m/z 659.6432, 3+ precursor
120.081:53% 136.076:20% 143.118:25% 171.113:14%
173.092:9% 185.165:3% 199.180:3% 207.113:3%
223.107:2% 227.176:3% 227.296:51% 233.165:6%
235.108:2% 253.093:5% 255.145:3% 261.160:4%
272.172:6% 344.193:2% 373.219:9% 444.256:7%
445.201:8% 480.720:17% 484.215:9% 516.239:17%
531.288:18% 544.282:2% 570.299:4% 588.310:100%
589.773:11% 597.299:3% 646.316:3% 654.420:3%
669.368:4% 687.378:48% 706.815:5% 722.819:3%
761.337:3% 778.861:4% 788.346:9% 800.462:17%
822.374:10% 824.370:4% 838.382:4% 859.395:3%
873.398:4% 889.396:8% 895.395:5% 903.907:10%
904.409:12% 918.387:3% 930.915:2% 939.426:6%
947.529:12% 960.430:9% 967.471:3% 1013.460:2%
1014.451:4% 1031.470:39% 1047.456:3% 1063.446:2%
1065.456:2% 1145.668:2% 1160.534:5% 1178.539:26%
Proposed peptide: VAYSLNGHEFDFIHDVN
Match probability: 95%
Modified residues: none | Calculated monoisotopic mass: 1975.9064 Da | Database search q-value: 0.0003 | Taxon: Homo sapiens | Observed mass: 1975.908 Da | Peptide ends: one end was not made by the enzyme | Order not fixed by the main ion series: L5-F10, D11-F12, H14-D15, V16-N17
What each peak is: 120.081 is imm(F), 143.118 is a2, 136.076 is imm(Y), 171.113 is b2, 904.409 is y15^2 isotope, 822.374 is y14^2, 903.907 is y15^2, 484.215 is y4, 939.426 is y16^2, 895.395 is y15-NH3^2, 778.861 is y13^2, 873.398 is b15^2, 597.299 is y5, 859.395 is y7, 930.915 is y16-NH3^2

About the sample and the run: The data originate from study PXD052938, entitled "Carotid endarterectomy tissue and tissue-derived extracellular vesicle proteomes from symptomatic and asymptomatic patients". Origin (species): Homo sapiens. Tissue was pulverised and extracted in RIPA buffer. EVs were isolated by collagenase digestion, size exclusion chromatography and density gradient ultracentrifugation. Digestion used the PreOmics iST kit (Lys-C/trypsin). Label-free LC-MS/MS was run on an Orbitrap Exploris 480. The protease used was trypsin. Instrument: Orbitrap Exploris 480; fragmentation: HCD.